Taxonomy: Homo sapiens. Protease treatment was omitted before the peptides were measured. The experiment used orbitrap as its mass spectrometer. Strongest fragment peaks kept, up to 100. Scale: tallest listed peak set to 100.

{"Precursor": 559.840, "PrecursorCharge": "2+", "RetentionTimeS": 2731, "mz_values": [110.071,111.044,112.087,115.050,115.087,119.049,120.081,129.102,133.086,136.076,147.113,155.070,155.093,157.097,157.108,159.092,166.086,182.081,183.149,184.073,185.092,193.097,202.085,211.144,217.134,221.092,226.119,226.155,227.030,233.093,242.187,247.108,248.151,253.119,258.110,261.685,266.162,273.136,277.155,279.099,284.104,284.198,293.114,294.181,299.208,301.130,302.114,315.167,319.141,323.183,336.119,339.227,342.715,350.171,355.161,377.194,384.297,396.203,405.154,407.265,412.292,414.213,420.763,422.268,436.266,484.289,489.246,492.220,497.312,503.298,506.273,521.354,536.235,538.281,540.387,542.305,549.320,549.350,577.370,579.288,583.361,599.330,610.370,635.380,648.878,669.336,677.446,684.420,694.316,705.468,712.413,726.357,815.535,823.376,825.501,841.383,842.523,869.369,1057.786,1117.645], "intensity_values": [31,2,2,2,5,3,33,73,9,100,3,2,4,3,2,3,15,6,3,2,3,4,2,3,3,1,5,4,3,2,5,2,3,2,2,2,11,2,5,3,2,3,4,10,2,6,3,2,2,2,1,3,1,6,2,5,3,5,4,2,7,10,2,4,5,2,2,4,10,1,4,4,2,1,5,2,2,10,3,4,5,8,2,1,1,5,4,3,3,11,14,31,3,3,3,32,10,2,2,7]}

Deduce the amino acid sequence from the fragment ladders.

The precursor is at m/z 559.840, its charge is 2+, and its neutral mass is 1117.665 Da.

y-ion series, C-terminus onward, starting at 19.018 (water plus a proton):
y1 166.086: +147.068 = F
y2 294.181: +128.095 = K
y3 407.265: +113.084 = L/I
y5 577.370: +170.105 = a gap consistent with A + V, or G + L/I
y6 705.468: +128.098 = K
y7 842.523: +137.055 = H
Step from the last y ion to MH+: 276.15 = a gap consistent with L/I + Y

Start at 1.007 (a proton) and follow the b series from the N-terminus:
b2 277.155: +276.148 = a gap consistent with L/I + Y
b3 414.213: +137.058 = H
b4 542.305: +128.092 = K
b5 599.330: +57.025 = G
b6 712.413: +113.083 = L/I
b7 825.501: +113.088 = L/I
From the final b ion to the whole peptide (MH+ minus water): 275.16 = a gap consistent with F + K

The steps fix [gap 276.148]HKGLLKF, where a mass stands for residues that they leave open. L is written for L/I.

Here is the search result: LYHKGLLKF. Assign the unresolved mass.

276.148 Da is LY, whose residues add up to 276.147.
Calculated mass 1117.665 Da; observed 1117.665 Da.

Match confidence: firm, 99%
Explained peaks: 110.071 -> imm(H); 120.081 -> imm(F); 136.076 -> imm(Y); 166.086 -> y1; 277.155 -> b2; 284.198 -> internal GLL; 294.181 -> y2; 299.208 -> internal KGL; 323.183 -> internal HKG; 396.203 -> b3-H2O; 407.265 -> y3; 412.292 -> internal KGLL; 414.213 -> b3; 436.266 -> internal HKGL; 503.298 -> y8++; 542.305 -> b4; 577.370 -> y5; 599.330 -> b5; 684.420 -> a6; 705.468 -> y6; 712.413 -> b6; 825.501 -> b7; 842.523 -> y7